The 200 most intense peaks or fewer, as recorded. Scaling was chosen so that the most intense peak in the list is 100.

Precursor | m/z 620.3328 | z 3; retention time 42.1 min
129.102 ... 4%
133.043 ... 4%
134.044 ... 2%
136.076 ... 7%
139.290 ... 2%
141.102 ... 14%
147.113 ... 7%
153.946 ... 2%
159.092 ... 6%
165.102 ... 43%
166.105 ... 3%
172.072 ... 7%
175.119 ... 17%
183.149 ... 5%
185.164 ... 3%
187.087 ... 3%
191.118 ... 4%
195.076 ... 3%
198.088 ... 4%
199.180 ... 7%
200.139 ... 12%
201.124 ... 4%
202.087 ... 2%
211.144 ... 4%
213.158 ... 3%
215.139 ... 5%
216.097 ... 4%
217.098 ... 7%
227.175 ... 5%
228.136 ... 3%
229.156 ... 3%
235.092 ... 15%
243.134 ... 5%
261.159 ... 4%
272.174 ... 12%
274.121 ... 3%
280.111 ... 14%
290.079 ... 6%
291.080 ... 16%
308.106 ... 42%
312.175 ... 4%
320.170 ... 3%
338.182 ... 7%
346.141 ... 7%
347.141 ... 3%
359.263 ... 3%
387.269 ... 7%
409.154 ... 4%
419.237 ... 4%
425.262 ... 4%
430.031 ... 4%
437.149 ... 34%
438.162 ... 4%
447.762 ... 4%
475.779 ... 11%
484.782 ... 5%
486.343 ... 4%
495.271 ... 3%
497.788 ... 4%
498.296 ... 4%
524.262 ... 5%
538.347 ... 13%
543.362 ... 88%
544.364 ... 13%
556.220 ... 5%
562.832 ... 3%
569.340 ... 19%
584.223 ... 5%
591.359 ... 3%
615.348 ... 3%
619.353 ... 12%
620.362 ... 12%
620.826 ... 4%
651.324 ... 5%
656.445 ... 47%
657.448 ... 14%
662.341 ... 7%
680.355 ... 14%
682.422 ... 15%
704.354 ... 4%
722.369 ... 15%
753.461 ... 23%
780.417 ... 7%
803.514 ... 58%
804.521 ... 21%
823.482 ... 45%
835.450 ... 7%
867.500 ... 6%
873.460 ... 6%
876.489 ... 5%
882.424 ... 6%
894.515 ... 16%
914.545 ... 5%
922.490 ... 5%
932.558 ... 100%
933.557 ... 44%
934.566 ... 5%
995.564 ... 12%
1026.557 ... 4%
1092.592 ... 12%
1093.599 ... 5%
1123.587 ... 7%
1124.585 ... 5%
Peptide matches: {"[+42.0106]-KFKSSFC[+57.0215]EFIGVLVR": 0.95}
Modified residues: acetylation on the N-terminus and carbamidomethylation on C7
Chemical formula: C87H135N21O22S
Cleavages seen: 8 of 14
Protein's organism: Homo sapiens
Precursor neutral mass: 1857.977 Da
Residues whose order the peaks leave open: K1-F6, L13-V14
Marked peaks: 133.043 (imm. C(cam)) | 175.119 (y_1) | 387.269 (y_3) | 437.149 (internal FC[+57.0215]E) | 486.343 (y_4) | 543.362 (y_5) | 544.364 (y_5 M+1) | 656.445 (y_6) | 657.448 (y_6 M+1) | 803.514 (y_7) | 804.521 (y_7 M+1) | 914.545 (y_8-H2O) | 932.558 (y_8) | 933.557 (y_8 M+1) | 934.566 (y_8 M+2) | 1092.592 (y_9) | 1093.599 (y_9 M+1)

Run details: The sample analysed here came from Homo sapiens. Experimental condition: run type: fraction series; strain: Hep3B; material: cells; health: hepatocellular carcinoma; method: Q Exactive, data-dependent LC-MS/MS; fraction: fraction 18. Fragmentation: HCD.